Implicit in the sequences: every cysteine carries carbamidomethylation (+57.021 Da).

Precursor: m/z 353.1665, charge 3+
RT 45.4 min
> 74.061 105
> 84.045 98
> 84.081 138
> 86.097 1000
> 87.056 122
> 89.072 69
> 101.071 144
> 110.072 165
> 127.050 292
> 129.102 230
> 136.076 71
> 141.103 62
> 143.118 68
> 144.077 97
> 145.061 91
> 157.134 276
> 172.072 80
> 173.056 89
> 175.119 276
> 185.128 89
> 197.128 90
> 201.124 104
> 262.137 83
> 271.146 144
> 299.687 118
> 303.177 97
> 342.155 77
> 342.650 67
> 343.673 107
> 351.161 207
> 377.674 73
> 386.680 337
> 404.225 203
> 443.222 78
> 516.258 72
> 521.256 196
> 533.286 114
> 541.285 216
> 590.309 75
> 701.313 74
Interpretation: GDIACHTGAR
Estimated confidence: 0.99
Modifications: only the fixed ones | Theoretical neutral mass: 1056.4771 Da | Share of listed intensity explained: 60% | Backbone bonds with an ion: 7 of 9 | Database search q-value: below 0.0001 | Measured neutral mass: 1056.478 Da
Fragment annotation: 74.061: immonium T; 86.097: immonium L/I; 110.072: immonium H; 145.061: a2; 157.134: int. IA-CO; 173.056: b2; 175.119: y1; 185.128: int. IA; 271.146: y5^2; 303.177: y3; 342.155: y6-H2O^2; 342.650: y6-NH3^2; 351.161: y6^2; 377.674: y7-H2O^2; 386.680: y7^2; 404.225: y4; 443.222: y8^2; 541.285: y5; 701.313: y6

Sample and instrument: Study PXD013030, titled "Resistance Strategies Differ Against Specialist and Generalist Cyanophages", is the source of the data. The sample: organism: Synechococcus; treatment: cyanophage infection. Protein digestion was performed with trypsin. The spectra come from Q Exactive, and fragmentation was by HCD.